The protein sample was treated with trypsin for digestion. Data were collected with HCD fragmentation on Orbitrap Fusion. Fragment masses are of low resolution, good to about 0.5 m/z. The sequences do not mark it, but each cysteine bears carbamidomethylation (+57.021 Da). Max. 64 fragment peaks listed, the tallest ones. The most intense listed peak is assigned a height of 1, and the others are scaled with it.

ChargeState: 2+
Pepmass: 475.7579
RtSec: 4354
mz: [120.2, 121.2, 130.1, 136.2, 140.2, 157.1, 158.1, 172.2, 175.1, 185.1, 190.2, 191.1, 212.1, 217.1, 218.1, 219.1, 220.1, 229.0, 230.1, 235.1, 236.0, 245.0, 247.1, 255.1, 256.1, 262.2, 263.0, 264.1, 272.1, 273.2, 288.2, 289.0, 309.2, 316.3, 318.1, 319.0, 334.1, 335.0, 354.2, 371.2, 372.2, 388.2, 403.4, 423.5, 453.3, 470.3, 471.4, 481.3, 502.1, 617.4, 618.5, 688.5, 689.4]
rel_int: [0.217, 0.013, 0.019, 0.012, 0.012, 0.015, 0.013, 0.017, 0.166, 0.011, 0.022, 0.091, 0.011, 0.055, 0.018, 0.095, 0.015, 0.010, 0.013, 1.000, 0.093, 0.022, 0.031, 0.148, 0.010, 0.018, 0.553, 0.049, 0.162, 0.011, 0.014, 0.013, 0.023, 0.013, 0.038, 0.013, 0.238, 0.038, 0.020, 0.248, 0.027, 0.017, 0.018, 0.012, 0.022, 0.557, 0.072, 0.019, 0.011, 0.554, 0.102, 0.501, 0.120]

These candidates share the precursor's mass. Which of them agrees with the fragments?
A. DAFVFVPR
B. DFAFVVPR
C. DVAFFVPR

B

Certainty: very high
Annotated peaks: 120.2 [F immonium], 175.1 [y1], 235.1 [a2], 245.0 [b2-H2O], 255.1 [y2-NH3], 263.0 [b2], 272.1 [y2], 309.2 [y5^2+], 334.1 [b3], 354.2 [y3-NH3], 371.2 [y3], 372.2 [y3 13C], 470.3 [y4], 471.4 [y4 13C], 617.4 [y5], 618.5 [y5 13C], 688.5 [y6], 689.4 [y6 13C]